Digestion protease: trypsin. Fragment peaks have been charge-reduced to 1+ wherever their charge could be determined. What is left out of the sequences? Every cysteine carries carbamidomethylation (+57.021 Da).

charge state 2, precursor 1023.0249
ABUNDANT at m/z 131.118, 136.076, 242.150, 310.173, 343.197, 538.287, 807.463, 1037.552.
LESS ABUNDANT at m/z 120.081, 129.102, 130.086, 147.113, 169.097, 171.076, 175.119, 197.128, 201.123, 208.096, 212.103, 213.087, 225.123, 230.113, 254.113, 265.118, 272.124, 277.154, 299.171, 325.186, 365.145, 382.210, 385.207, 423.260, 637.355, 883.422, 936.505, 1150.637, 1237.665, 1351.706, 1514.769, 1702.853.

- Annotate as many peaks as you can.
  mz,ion
242.150,b2
310.173,y2
538.287,y4
1037.552,y9
136.076,imm(Y)
807.463,y7
343.197,b3
225.123,b2-NH3
147.113,y1
1237.665,y11
1351.706,y12
637.355,y5
423.260,y3
129.102,y1-H2O
1514.769,y13
1150.637,y10
936.505,y8
130.086,y1-NH3
230.113,QT internal
201.123,SL internal
212.103,QT-H2O internal
325.186,b3-H2O
385.207,GLVD internal
365.145,YNS internal
277.154,LY internal
1702.853,y15
265.118,TY internal

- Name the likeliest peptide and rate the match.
  LQTSTYNSLTEGLVDLYK
ID confidence: secure, 99%

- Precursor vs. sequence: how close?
  By calculation the m/z is 1023.0255, which means an error of -0.6 ppm.

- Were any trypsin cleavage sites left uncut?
  There are none.